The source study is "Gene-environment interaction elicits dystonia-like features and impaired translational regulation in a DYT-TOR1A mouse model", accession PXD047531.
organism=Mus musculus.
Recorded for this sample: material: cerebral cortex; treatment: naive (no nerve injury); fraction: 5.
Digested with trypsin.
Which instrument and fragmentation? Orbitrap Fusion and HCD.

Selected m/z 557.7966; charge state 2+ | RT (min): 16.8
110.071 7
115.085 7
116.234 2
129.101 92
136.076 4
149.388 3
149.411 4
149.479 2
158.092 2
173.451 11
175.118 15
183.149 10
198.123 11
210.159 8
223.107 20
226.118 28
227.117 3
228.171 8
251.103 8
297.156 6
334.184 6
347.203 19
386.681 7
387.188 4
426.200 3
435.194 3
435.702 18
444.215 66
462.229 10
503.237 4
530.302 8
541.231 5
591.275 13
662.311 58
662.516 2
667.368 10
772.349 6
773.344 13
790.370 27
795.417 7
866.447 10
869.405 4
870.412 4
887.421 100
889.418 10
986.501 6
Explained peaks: {"y1-NH3": 158.092, "y1": 175.118, "int PQ-CO": 198.123, "b2-H2O": 210.159, "int PQ": 226.118, "b2": 228.171, "int PQA": 297.156, "y3": 347.203, "y7-H2O²⁺": 386.681, "int PQAE": 426.200, "y8-NH3²⁺": 435.702, "y8²⁺": 444.215, "y4": 462.229, "y5": 591.275, "y6": 662.311, "y7-NH3": 773.344, "y7": 790.370, "y8-H2O": 869.405, "y8-H2O isotope": 870.412, "y8": 887.421, "y9": 986.501}
Leading candidate: KVPQAEDTAR
Assignment confidence: 99%
Elemental formula: C46H79N15O17
Theoretical neutral mass: 1113.5778 Da
Protein: MAD2L1-binding protein (Mad2l1bp, Q9DCX1)
Residues: 103-112
Organism: Mus musculus
Precursor neutral mass: 1113.579 Da
Order not shown by the fragments: T8-A9